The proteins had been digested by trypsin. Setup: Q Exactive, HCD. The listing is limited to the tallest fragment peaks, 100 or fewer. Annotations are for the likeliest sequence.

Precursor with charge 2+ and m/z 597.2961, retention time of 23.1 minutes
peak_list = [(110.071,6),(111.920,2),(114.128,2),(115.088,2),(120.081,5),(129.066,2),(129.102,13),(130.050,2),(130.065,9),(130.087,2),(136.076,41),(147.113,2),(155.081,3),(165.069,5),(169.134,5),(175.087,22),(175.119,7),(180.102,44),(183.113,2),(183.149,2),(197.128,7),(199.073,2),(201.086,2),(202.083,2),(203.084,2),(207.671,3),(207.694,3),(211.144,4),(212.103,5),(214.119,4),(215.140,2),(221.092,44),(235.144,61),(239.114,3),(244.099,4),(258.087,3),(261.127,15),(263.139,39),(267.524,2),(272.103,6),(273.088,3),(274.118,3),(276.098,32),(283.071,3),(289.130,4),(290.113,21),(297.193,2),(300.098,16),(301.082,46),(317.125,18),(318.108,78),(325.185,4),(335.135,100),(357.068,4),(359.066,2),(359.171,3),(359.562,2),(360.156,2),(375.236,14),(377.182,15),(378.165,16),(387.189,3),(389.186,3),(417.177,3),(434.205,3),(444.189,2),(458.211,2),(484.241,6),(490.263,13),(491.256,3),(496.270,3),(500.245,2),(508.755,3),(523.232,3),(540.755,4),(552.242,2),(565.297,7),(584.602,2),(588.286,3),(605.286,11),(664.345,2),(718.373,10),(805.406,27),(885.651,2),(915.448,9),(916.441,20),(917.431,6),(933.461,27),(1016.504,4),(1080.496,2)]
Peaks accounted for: y1 (175.119) | y3 (375.236) | y4 (490.263) | y5 (605.286) | y6 (718.373) | y7 (805.406) | y8 (933.461) | y9 (1080.496) | y9++ (540.755) | b2 (261.127) | b3 (389.186) | y8-H2O (915.448) | y8-NH3 (916.441) | y9-CH4SO (1016.504) | y9-CH4SO++ (508.755) | b2-CH4SO (197.128) | b3-CH4SO (325.185) | b4-H2O (458.211) | precursor-CH4SO++ (565.297) | precursor-H2O++ (588.286)
Best match: IM[Oxidation]QSIDDSLR
ID confidence: 99%
Monoisotopic mass: 1192.5758 Da
Mass error: +1.6 ppm
Backbone bonds with an ion: 8 of 9
Neutral mass: 1192.578 Da
Order not fixed by the main ion series: S8-L9